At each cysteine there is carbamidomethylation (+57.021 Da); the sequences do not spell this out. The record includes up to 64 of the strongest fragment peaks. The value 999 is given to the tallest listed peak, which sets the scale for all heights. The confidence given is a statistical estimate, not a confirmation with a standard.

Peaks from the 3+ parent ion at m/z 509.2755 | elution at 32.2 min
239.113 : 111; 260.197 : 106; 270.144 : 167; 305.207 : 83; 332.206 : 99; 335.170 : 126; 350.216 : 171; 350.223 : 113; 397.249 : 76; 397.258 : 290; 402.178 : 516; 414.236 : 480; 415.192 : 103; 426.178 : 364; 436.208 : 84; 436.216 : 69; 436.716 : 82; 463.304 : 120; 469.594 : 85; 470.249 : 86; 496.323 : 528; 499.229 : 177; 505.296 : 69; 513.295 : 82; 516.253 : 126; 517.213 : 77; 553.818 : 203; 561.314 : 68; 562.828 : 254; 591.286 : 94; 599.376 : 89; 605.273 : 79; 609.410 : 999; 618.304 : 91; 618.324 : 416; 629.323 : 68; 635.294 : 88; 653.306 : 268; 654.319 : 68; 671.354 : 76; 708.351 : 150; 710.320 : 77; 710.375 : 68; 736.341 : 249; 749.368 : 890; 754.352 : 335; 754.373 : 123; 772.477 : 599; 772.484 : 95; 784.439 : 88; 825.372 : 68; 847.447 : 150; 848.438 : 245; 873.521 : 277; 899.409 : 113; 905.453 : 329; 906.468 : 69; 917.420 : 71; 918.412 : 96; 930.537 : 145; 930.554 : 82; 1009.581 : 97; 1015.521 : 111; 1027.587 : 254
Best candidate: THYPPGTYLVHLK (confident)
Modified residues: none; Molecular formula: C73H108N18O18; Calculated monoisotopic mass: 1524.8089 Da; Share of listed intensity explained: 49%; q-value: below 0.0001; Precursor neutral mass: 1524.805 Da
Assignments:
609.410,y5
772.477,y6
496.323,y4
402.178,b3
754.352,b7
397.258,y3
873.521,y7
653.306,b6
1027.587,y9
562.828,y10²⁺
736.341,b7-H2O
553.818,y10-H2O²⁺
499.229,b4
930.537,y8
463.304,int LVHL
899.409,b8-H2O
239.113,b2
260.197,y2
1009.581,y9-H2O
635.294,b6-H2O
305.207,y5²⁺
917.420,b8
505.296,y9-H2O²⁺

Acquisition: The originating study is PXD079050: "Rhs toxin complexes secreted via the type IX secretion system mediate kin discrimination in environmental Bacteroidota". The sample originates from Chryseobacterium nematophagum. Sample details: material: culture supernatant (secreted proteins); genotype: wild type; time: overnight culture; extract: TCA precipitation. The protein sample was treated with trypsin for digestion. Acquired on timsTOF HT.